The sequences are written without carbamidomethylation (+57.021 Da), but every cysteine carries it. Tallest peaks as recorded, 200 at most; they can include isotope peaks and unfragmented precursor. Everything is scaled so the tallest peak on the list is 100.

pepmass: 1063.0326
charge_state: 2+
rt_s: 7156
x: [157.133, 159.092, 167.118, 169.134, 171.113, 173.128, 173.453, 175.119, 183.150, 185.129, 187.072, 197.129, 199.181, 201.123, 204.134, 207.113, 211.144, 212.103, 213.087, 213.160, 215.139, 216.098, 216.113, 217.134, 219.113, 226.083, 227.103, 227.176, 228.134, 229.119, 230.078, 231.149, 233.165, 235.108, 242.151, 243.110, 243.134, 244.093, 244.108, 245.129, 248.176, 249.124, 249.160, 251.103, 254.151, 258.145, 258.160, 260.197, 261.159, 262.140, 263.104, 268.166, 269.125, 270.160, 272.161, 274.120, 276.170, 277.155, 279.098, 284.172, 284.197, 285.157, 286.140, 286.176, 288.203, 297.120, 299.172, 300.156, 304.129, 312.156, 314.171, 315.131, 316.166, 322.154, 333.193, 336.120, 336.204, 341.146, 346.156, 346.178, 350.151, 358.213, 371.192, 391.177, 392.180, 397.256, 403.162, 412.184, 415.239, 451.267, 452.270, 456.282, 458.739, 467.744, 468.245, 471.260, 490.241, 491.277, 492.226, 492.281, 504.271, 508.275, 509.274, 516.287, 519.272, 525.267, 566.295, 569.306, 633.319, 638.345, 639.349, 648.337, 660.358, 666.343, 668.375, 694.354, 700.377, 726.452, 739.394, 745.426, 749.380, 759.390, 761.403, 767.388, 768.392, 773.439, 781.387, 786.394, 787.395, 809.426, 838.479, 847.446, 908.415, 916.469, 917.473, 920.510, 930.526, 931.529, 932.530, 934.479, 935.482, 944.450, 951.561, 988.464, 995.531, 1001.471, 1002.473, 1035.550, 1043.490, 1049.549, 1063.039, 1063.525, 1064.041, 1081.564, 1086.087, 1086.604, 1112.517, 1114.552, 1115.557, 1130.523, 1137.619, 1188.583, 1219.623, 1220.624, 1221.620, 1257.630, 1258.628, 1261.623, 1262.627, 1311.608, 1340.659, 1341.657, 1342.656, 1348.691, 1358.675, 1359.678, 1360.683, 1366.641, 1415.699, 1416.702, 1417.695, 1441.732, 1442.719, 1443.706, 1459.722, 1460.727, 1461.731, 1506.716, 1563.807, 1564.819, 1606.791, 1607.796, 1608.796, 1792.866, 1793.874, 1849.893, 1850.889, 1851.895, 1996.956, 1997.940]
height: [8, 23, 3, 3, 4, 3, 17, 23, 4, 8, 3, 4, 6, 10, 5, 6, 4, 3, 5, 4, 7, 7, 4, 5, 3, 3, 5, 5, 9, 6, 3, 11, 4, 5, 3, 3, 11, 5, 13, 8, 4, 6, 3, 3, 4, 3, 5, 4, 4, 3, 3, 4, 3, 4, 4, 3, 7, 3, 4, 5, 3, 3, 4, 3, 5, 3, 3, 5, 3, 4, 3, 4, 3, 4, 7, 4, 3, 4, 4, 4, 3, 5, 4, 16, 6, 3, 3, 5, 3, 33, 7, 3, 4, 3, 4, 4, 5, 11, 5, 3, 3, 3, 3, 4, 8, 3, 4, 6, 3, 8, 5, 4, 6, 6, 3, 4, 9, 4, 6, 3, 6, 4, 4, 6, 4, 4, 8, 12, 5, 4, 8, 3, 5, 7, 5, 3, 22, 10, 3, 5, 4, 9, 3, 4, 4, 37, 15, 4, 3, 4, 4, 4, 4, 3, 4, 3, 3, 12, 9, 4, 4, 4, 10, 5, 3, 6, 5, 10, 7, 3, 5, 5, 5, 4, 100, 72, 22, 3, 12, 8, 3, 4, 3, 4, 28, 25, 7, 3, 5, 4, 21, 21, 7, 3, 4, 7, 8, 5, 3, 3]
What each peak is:
- y1, 175.119
- y2, 288.203
- y3, 451.267
- y4, 566.295
- y5, 694.354
- y6, 781.387
- y7, 944.450
- y8, 1001.471
- y9, 1114.552
- y10, 1261.623
- y11, 1358.675
- y12, 1459.722
- y13, 1606.791
- y14, 1792.866
- y15, 1849.893
- y16, 1996.956
- b2, 276.170
- b3, 333.193
- b4, 519.272
- b5, 666.343
- b6, 767.388
- y11-H2O, 1340.659
- y11-NH3, 1341.657
- b2-H2O, 258.160
- b3-NH3, 316.166
- b6-H2O, 749.380
- a2, 248.176
- a4, 491.277
- a5, 638.345
- a6, 739.394
- prec(2+), 1063.039
- int(IG), 171.113
- int(SQ), 216.098
- int(GW-CO), 216.113
- int(PF-CO), 217.134
- int(FI-CO), 233.165
- int(QD), 244.093
- int(GW), 244.108
- int(PF), 245.129
- int(FT), 249.124
- int(YL-CO), 249.160
- int(YS), 251.103
- int(FI), 261.159
- int(YL), 277.155
- int(DY), 279.098
- int(FTP), 346.178
- int(PFI), 358.213
- int(FGW), 391.177
- int(DYL), 392.180
- int(GWFT), 492.226
- immonium W, 159.092
- y3 13C, 452.270
- a4 13C, 492.281
- a5 13C, 639.349
- b6 13C, 768.392
- y8 13C, 1002.473
- y9 13C, 1115.557
- y10 13C, 1262.627
- y11-NH3 13C, 1342.656
- y11 13C, 1359.678
- y11 13C2, 1360.683
- y12 13C, 1460.727
- y12 13C2, 1461.731
- y13 13C, 1607.796
- y13 13C2, 1608.796
- y14 13C, 1793.874
- y15 13C, 1850.889
- y15 13C2, 1851.895
Rank 1: KFGWFTPFIGYSQDYLR, 99%
Modified residues: none
Chemical formula: C105H141N23O25
Bond coverage: 16 of 16
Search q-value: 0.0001
From protein: Autotransporter beta-domain protein (HMPREF0397_2106, D5RFX1)
Species: Fusobacterium nucleatum
Order not fixed by the main ion series: none

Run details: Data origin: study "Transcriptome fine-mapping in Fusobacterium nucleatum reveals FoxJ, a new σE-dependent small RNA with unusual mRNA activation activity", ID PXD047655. The sample originates from Fusobacterium nucleatum subsp. nucleatum ATCC 23726. Sample conditions: strain: ATCC 23726; material: cells; genome: NZ_CP028109.1. The proteins were cleaved with trypsin. Precursors were fragmented using HCD; instrument: Orbitrap Fusion.